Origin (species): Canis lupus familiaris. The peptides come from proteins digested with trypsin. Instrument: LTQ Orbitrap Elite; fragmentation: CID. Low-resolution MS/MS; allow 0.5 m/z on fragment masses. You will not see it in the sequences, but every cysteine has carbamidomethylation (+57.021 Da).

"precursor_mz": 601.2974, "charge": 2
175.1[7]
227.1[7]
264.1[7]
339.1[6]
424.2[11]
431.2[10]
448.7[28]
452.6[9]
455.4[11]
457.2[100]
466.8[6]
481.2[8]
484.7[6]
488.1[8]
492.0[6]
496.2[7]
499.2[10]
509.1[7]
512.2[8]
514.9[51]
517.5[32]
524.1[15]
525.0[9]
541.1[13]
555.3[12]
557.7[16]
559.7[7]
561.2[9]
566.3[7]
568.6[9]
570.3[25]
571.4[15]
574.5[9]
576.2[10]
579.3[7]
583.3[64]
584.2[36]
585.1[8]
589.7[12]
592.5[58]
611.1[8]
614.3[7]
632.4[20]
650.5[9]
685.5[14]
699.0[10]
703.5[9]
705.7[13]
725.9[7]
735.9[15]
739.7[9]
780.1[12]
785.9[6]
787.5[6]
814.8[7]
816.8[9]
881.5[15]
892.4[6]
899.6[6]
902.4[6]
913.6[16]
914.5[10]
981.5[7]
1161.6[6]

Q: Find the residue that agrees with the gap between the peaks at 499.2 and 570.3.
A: The residue mass of alanine (A) is 71.0, which matches the gap of 71.1.

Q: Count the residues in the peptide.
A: Residue count: 10.

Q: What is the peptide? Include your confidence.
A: [Acetyl]-MDPLADTLQR, near certain, 99%

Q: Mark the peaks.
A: 457.2 [y8(2+)], 592.5 [precursor-H2O(2+)], 514.9 [y9(2+)], 517.5 [y4], 570.3 [b5], 632.4 [y5], 913.6 [y8], 881.5 [b8-H2O], 685.5 [y6-H2O or b6], 499.2 [b4], 914.5 [y8+i], 703.5 [y6], 175.1 [y1], 899.6 [b8]

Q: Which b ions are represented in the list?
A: b4, b5 and b8.